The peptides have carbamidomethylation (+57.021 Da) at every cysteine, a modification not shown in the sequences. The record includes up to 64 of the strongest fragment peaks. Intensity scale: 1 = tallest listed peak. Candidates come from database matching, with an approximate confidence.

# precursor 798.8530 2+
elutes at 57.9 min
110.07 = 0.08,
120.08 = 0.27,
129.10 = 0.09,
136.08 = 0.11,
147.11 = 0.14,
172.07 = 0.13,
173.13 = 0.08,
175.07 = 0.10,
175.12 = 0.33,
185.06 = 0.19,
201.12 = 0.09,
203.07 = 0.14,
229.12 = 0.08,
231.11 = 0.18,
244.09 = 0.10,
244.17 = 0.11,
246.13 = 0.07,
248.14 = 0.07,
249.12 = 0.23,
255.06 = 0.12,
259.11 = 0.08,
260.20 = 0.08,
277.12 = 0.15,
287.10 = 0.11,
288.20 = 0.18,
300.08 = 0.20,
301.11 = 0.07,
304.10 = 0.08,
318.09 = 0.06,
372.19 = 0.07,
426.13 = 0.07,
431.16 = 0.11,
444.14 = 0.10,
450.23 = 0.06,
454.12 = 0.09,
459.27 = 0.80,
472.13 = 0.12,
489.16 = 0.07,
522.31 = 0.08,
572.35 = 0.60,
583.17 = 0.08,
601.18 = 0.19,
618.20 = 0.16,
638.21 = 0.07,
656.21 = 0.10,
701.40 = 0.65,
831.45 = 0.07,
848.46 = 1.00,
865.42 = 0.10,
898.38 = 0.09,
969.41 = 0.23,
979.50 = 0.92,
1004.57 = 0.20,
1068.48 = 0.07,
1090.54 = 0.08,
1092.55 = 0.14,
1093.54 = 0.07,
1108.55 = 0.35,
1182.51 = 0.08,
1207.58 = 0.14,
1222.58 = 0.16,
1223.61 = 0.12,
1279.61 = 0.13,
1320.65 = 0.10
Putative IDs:
1) DSDGNEMFEIGNLR (99%)
Calculated monoisotopic mass: 1595.6886 Da; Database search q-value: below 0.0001
Peak identities:
  848.46 y7
  979.50 y8
  459.27 y4
  701.40 y6
  572.35 y5
  1108.55 y9
  175.12 y1
  120.08 imm F
  249.12 int. FE-CO
  300.08 b3-H2O
  185.06 b2-H2O
  601.18 b6-NH3
  288.20 y2
  618.20 b6
  277.12 int. FE
  203.07 b2
  1279.61 y11
  172.07 int. GN
  472.13 b5-NH3
  287.10 int. DGN
  175.07 a2
  244.09 int. NE
  259.11 int. FE-H2O
  1090.54 y9-H2O
  489.16 b5
  301.11 int. GNE
  318.09 b3

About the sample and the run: The proteins underwent trypsin digestion. Ions fragmented via HCD.